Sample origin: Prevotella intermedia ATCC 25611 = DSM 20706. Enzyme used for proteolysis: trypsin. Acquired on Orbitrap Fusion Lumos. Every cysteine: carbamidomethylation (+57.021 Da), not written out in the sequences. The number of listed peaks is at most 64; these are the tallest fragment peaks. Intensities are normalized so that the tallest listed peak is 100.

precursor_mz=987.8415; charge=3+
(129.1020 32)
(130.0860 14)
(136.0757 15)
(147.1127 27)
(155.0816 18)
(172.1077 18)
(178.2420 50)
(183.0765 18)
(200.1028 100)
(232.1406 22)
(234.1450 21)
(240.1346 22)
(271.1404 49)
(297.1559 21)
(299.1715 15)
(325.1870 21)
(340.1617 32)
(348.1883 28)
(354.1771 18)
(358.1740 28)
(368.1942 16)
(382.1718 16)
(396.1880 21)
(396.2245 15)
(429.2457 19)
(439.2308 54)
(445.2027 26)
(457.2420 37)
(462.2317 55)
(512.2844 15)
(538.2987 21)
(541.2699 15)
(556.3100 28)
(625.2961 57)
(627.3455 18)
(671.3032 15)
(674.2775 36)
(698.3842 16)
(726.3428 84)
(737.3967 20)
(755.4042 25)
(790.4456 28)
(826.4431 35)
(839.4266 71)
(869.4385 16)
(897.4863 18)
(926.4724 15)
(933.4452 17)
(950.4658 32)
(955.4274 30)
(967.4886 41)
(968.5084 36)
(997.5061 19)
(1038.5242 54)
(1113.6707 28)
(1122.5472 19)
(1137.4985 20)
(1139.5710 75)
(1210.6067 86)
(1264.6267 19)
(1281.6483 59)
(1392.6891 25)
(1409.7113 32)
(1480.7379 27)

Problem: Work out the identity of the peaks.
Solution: 147.11 = y1, 234.15 = y2, 348.19 = y3, 462.23 = y4, 625.30 = y5, 726.34 = y6, 839.43 = y7, 967.49 = y8, 1038.52 = y9, 1139.57 = y10, 1210.61 = y11, 1281.65 = y12, 1409.71 = y13, 1480.74 = y14, 997.51 = y19^2+, 200.10 = b2, 271.14 = b3, 358.17 = b4, 457.24 = b5, 556.31 = b6, 755.40 = b8, 826.44 = b9, 897.49 = b10, 968.51 = b11, 129.10 = y1-H2O, 130.09 = y1-NH3, 445.20 = y4-NH3, 950.47 = y8-NH3, 1122.55 = y10-NH3, 1264.63 = y12-NH3, 1392.69 = y13-NH3, 183.08 = b2-NH3, 340.16 = b4-H2O, 439.23 = b5-H2O, 538.30 = b6-H2O, 737.40 = b8-H2O, 172.11 = a2, 429.25 = a5, 299.17 = internal VQA, 136.08 = imm. Y

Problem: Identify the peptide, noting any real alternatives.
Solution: AQASVVQAAAALNSAQAQAATAQLTYNNSK (near certain)

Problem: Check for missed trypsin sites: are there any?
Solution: No site was missed.

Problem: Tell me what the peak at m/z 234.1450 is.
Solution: The ion observed at m/z 234.1450 is y2. It represents the last 2 residues (SK), charge 1+.